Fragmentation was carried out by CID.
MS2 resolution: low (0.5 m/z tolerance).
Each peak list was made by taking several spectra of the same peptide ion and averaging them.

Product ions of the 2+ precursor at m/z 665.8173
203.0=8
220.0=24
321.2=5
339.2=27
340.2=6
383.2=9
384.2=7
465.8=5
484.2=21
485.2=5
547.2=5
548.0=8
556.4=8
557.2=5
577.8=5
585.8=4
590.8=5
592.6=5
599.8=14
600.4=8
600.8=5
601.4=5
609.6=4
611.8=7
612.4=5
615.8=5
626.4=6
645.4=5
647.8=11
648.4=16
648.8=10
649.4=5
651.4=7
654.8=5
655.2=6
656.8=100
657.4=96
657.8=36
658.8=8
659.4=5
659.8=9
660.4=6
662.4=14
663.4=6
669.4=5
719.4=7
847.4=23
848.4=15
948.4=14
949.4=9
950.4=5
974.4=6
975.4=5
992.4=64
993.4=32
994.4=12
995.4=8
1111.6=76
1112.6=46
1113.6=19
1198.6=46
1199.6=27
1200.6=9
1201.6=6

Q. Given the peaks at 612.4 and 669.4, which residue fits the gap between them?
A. The peaks are 57.0 apart, matching glycine (G) with residue mass 57.0.

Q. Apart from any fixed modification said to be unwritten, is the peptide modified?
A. No, nothing to report.

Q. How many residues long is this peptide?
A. Residue count: 12.

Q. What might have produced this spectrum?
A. LPQPPEGQTYSN [0.99]

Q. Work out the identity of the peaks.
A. y2-NH3 203.0, y2 220.0, b3-H2O 321.2, b3 339.2, y3 383.2, y4 484.2, y4+i 485.2, y5 612.4, b6-NH3 645.4, y6-H2O 651.4, precursor-H2O²⁺ 656.8, b6 662.4, b6+i 663.4, y6 669.4, b7 719.4, b8 847.4, b8+i 848.4, b9 948.4, b9+i 949.4, y9-H2O 974.4, y9 992.4, y9+i 993.4, b10 1111.6, b10+i 1112.6, b11 1198.6, b11+i 1199.6